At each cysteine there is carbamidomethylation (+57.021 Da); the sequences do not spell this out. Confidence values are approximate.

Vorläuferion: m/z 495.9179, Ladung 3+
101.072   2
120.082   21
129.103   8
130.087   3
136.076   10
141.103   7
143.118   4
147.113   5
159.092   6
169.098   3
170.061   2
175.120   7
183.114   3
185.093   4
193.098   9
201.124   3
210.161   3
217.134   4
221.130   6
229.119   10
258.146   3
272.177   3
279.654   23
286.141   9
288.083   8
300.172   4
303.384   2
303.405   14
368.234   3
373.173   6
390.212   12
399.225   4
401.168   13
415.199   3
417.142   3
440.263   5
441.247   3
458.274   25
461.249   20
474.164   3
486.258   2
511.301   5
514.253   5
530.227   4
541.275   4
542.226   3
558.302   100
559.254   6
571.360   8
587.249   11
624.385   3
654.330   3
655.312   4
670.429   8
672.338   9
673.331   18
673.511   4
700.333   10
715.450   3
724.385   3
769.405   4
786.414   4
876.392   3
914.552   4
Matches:
1) LWDDGIIDPANTR - 99%
PTMs: none | Molecular formula: C65H100N18O22 | Theoretical neutral mass: 1484.7260 Da | Mass error: +4.0 ppm | Organism: Drosophila melanogaster | Observed mass: 1484.732 Da | Residues the ladder does not order: L1-W2, N11-T12
What each peak is:
101.072   2 ?
120.082   21 ?
129.103   8 ?
130.087   3 ?
136.076   10 ?
141.103   7 int PA-CO
143.118   4 ?
147.113   5 ?
159.092   6 imm W
169.098   3 int PA
170.061   2 ?
175.120   7 y1
183.114   3 ?
185.093   4 ?
193.098   9 ?
201.124   3 int ID-CO
210.161   3 ?
217.134   4 ?
221.130   6 ?
229.119   10 int ID
258.146   3 ?
272.177   3 a2
279.654   23 y5++
286.141   9 int DGI
288.083   8 int DDG
300.172   4 b2
303.384   2 ?
303.405   14 ?
368.234   3 ?
373.173   6 ?
390.212   12 y3
399.225   4 int DGII
401.168   13 int DDGI
415.199   3 b3
417.142   3 int WDD
440.263   5 ?
441.247   3 y8-H2O++
458.274   25 ?
461.249   20 y4
474.164   3 int WDDG
486.258   2 ?
511.301   5 ?
514.253   5 ?
530.227   4 b4
541.275   4 y5-NH3
542.226   3 ?
558.302   100 y5
559.254   6 a5
571.360   8 ?
587.249   11 b5
624.385   3 ?
654.330   3 ?
655.312   4 ?
670.429   8 ?
672.338   9 a6
673.331   18 y6
673.511   4 ?
700.333   10 b6
715.450   3 ?
724.385   3 ?
769.405   4 ?
786.414   4 y7
876.392   3 ?
914.552   4 ?

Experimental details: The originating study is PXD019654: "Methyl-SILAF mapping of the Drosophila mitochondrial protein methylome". Sample origin: Drosophila melanogaster. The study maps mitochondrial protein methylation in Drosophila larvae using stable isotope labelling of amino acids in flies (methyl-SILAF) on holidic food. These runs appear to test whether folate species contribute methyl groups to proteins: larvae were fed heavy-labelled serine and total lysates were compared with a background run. Digestion of the proteins employed trypsin. Fragmented using HCD.